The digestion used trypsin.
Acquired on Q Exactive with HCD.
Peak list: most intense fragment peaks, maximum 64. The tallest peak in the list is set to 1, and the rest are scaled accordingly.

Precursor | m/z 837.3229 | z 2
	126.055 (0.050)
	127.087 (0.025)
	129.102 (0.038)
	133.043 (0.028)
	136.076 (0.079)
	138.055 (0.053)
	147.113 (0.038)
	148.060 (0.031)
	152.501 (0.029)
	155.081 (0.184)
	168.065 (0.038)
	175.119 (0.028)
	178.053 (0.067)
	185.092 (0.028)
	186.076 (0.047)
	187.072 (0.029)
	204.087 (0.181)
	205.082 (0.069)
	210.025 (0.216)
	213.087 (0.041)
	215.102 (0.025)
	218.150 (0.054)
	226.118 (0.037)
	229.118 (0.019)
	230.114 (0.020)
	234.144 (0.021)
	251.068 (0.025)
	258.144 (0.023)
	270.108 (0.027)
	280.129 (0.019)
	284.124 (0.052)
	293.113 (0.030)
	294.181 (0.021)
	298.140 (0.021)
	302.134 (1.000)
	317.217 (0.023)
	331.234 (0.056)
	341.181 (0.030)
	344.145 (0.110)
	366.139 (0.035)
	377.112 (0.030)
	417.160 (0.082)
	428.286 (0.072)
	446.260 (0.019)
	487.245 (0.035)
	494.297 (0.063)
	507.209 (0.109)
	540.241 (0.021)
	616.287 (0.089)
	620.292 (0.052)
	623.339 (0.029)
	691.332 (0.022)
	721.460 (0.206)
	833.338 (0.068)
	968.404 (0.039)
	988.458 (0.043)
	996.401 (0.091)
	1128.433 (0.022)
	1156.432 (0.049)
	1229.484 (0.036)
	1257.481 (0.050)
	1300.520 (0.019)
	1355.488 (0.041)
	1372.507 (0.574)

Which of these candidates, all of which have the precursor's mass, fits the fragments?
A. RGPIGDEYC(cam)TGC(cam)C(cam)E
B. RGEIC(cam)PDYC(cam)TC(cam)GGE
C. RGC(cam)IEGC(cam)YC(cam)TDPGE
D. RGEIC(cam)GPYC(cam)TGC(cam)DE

Chosen: C (RGC(cam)IEGC(cam)YC(cam)TDPGE).

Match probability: 99%
Peak annotations: 302.134 -> y3 | 1372.507 -> b11 | 155.081 -> int. PG | 996.401 -> b8 | 616.287 -> b5 | 417.160 -> y4 | 136.076 -> Imm-Y | 205.082 -> y2 | 833.338 -> b7 | 284.124 -> y3-H2O | 1257.481 -> b10 | 1156.432 -> b9 | 213.087 -> int. DP | 1355.488 -> b11-NH3 | 968.404 -> a8 | 1229.484 -> a10 | 487.245 -> b4 | 148.060 -> y1 | 377.112 -> int. C(cam)TD | 187.072 -> y2-H2O | 185.092 -> int. DP-CO | 133.043 -> Imm-C(cam) | 270.108 -> int. DPG | 127.087 -> int. PG-CO | 1128.433 -> a9